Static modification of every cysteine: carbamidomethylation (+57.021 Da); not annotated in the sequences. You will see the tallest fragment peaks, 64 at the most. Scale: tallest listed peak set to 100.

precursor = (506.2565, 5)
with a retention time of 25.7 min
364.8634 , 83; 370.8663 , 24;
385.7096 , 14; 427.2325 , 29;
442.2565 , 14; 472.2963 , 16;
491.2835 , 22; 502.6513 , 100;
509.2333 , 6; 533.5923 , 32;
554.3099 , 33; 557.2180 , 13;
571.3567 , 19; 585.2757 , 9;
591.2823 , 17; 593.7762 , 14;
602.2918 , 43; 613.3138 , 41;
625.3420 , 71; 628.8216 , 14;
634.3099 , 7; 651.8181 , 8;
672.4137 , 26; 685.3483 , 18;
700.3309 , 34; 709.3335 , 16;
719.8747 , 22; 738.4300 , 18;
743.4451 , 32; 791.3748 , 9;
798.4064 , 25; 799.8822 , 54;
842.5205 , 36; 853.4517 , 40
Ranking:
* ESDKDKIICNVDEKDIAEHLR, probability 99%
Modifications: only the fixed ones
Error: +3.0 ppm
Bond coverage: 10 of 20
Neutral mass: 2526.246 Da
Order not shown by the fragments: E1-I8, E18-R21
What each peak is: 370.8663: y9+++, 427.2325: y7++, 491.2835: y8++, 502.6513: parent-H2O^5, 533.5923: y13+++, 554.3099: y4, 557.2180: b5-H2O, 593.7762: b10-NH3++, 602.2918: b10++, 613.3138: y10++, 625.3420: y5, 651.8181: b11++, 700.3309: b12-H2O++, 709.3335: b12++, 719.8747: y12++, 738.4300: y6, 791.3748: y13-NH3++, 798.4064: b7-H2O, 799.8822: y13++, 853.4517: y7

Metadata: The biological material was derived from Arabidopsis thaliana. Conditions of this sample: material: rosette leaf, StrepTactin affinity eluate. Protein cleavage by trypsin. MS instrument: Q Exactive.